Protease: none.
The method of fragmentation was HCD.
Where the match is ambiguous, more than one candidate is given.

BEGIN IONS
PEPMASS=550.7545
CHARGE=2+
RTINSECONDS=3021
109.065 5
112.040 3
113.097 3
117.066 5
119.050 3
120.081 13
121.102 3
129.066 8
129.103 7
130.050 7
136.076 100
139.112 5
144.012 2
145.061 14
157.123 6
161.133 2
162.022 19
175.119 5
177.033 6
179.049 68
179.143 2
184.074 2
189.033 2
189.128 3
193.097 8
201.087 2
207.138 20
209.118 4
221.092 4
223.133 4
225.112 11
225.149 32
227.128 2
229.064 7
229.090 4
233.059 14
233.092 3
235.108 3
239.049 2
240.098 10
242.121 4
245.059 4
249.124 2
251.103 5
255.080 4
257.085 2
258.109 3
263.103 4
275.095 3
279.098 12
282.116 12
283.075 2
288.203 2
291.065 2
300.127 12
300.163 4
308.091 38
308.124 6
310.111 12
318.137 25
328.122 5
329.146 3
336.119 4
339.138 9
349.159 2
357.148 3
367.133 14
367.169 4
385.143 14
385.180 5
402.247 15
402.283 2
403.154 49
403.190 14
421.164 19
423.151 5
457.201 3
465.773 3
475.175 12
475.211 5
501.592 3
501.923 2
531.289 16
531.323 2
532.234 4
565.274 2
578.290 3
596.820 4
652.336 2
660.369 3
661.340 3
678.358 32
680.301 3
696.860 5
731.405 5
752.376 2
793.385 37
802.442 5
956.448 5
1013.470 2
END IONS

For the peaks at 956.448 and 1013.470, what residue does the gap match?
Gap: 57.022 | Match: glycine (G) | Residue mass: 57.021

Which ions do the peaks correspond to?
288.203 y2
402.247 y3
531.289 y4
678.358 y5
793.385 y6
956.448 y7
1013.470 y8
145.061 b2
308.124 b3
423.151 b4
117.066 a2
336.119 GYD internal
120.081 imm. F
136.076 imm. Y

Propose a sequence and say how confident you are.
SGYDFENRL (99%)

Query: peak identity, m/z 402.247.
The ion at m/z 402.247 is y3, corresponding to the last 3 residues (NRL), charge 1+.

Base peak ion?
Ion: imm. Y. m/z: 136.076. Corresponds to the immonium ion of tyrosine.

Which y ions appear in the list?
y2, y3, y4, y5, y6, y7 and y8.

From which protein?
Tetratricopeptide repeat protein 39C (Ttc39c, Q8VE09), residues 555 to 563.